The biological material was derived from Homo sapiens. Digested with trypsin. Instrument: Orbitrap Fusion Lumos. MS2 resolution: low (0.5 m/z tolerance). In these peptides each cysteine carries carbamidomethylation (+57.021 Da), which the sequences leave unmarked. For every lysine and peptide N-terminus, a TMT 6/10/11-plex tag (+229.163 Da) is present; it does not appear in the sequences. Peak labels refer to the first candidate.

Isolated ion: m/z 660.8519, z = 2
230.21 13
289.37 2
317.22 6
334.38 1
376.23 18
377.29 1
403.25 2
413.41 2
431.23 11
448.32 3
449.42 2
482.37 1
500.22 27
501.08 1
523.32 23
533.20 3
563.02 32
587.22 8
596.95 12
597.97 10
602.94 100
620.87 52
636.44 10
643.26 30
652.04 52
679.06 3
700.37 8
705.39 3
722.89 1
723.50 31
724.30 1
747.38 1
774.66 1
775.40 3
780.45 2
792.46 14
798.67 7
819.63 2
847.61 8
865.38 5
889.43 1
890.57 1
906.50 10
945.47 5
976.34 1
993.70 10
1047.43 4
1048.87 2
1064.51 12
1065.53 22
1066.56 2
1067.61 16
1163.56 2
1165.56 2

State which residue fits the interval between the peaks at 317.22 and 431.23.
A residue mass of 114.04, that of asparagine (N), matches the observed gap of 114.01.

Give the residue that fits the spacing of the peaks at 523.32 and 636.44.
Gap of 113.12 observed, consistent with residue mass 113.08 for leucine or isoleucine (L/I).

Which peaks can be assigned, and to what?
376.23 -> y1, 523.32 -> y2, 636.44 -> y3, 723.50 -> y4, 317.22 -> b1, 431.23 -> b2, 945.47 -> b6, 705.39 -> y4-H2O, 792.46 -> y5-H3PO4, 906.50 -> y6-H3PO4, 413.41 -> b2-H2O, 500.22 -> b3-H3PO4, 587.22 -> b4-H3PO4, 700.37 -> b5-H3PO4, 847.61 -> b6-H3PO4, 289.37 -> a1, 403.25 -> a2, 652.04 -> p-H2O++, 377.29 -> y1 iso1, 501.08 -> b3-H3PO4 iso1

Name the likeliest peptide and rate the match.
SNS[+79.9663]SLFK (95%)

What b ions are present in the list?
b1, b2 and b6.

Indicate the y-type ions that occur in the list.
y1, y2, y3 and y4.